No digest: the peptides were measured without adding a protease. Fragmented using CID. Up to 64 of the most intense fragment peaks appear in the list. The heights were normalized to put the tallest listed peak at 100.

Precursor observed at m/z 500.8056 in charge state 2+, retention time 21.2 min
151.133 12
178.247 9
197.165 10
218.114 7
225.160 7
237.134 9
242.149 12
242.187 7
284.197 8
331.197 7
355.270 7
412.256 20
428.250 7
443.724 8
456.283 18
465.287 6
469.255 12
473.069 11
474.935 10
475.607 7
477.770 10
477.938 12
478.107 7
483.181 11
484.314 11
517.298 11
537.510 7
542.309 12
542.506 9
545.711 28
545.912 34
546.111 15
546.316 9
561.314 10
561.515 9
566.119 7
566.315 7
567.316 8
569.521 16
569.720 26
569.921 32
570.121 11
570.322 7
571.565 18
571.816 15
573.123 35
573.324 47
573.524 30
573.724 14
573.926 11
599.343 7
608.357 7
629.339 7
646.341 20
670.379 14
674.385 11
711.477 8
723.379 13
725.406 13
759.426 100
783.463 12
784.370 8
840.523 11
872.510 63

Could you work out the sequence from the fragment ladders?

Neutral precursor mass: 999.597 Da, from m/z 500.8056 at charge 2+.

Take water plus a proton (19.018) as the start and read the y series from the C-terminus:
y(n) 517.298: +498.280 = an unresolved gap
y(n) 646.341: +129.043 = E
y(n) 759.426: +113.085 = L/I
y(n) 872.510: +113.084 = L/I
From the last y ion to the whole peptide (MH+): 128.09 = K

b fragments, read from the N-terminus, starting with one proton (1.007):
b2 242.187: +241.180 = a gap consistent with K + L/I
b3 355.270: +113.083 = L/I
b4 484.314: +129.044 = E
b6 711.477: +227.163 = a gap consistent with K + V
b7 840.523: +129.046 = E
From the final b ion to the whole peptide (MH+ minus water): 142.07 = maybe A + A

What the steps support is KLLE<227.163>E<142.07>; they leave the rest open. Any L could be I.

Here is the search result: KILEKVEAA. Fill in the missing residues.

- KV: calculated 227.163, observed 227.163
- AA: calculated 142.074, observed 142.07
The peptide's calculated mass is 999.596 Da.

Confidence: near certain, 99%
Labelled peaks:
- 225.160: b2-NH3
- 242.187: b2
- 355.270: b3
- 428.250: y8-NH3++
- 456.283: b8++
- 484.314: b4
- 517.298: y5
- 646.341: y6
- 711.477: b6
- 759.426: y7
- 840.523: b7
- 872.510: y8